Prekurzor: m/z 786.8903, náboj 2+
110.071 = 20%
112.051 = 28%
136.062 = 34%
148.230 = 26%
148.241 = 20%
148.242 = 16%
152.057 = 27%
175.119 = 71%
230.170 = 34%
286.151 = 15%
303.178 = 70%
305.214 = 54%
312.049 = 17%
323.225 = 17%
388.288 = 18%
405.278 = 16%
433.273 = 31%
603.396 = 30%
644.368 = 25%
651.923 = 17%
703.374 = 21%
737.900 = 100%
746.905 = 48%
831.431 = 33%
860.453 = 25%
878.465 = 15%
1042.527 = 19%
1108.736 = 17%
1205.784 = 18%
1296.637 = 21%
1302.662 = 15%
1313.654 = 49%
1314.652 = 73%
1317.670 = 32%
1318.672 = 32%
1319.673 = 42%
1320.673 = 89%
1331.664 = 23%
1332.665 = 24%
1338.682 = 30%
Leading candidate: (tmtpro)-QQT(ph)QSALEQR (confidence 0.99)
Modified residues: a TMTpro tag on the N-terminus and phosphorylation on T3 | Monoisotopic mass: 1571.7629 Da | Mass error: +2.0 ppm | Explained intensity: 35% | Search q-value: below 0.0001 | Taxon: Homo sapiens | Observed mass: 1571.766 Da
Assigned peaks:
mz,ion
175.119,y1
286.151,y2-NH3
303.178,y2
305.214,tag ion
405.278,a1
433.273,b1
644.368,b3-H3PO4
703.374,y6
737.900,precursor-H3PO4++
831.431,y7
1042.527,y9-H3PO4

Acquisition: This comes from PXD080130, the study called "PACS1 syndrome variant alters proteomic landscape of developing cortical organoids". This sample is of Homo sapiens origin. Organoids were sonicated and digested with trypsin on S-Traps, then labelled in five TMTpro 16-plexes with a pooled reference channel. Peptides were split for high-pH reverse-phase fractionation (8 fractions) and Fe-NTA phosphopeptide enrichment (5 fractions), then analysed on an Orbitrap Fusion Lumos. Sample conditions: material: cortical organoids. The sample was digested using trypsin. Acquired on Orbitrap Fusion Lumos with HCD.